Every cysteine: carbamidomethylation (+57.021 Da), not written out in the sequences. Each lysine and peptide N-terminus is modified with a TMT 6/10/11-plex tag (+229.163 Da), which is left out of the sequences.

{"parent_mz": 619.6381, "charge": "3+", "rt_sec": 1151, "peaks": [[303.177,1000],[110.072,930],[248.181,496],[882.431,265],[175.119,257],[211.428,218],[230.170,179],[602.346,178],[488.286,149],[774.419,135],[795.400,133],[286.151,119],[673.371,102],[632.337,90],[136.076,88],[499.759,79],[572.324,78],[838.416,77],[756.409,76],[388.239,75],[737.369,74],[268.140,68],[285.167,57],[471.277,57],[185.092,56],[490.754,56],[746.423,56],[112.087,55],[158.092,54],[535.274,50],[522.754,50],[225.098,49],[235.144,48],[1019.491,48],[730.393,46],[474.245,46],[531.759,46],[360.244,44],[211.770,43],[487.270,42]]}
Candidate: GTM(ox)TTTHSYTLDQR
Certainty: 0.99
PTMs: oxidation on M3 | Formula: C74[13C]4H126N21[15N]O28S | Theoretical neutral mass: 1855.8937 Da | Matched intensity: 71% | Bond coverage: 9 of 13 | Neutral mass: 1855.892 Da | Residues the ladder does not order: G1-T2, T10-D12
Fragment ions: 110.07 H immonium, 112.09 R-NH3 immonium, 136.08 Y immonium, 158.09 y1-NH3+, 175.12 y1+, 225.10 int(HS), 230.17 whole tag, 285.17 y2-H2O+, 286.15 y2-NH3+, 303.18 y2+, 360.24 a2+, 388.24 b2+, 471.28 b3-CH4SO+, 522.75 b8-H2O++, 531.76 b8++, 535.27 b3+, 572.32 b4-CH4SO+, 632.34 y5+, 673.37 b5-CH4SO+, 737.37 b5+, 774.42 b6-CH4SO+, 795.40 y6+, 838.42 b6+, 882.43 y7+, 1019.49 y8+

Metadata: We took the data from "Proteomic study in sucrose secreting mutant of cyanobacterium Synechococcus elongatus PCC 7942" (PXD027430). Origin (species): Synechococcus elongatus PCC 7942 = FACHB-805. Sample conditions: strain: PCC 7942. Digestion protease: trypsin. What were the spectra measured on? Q Exactive HF.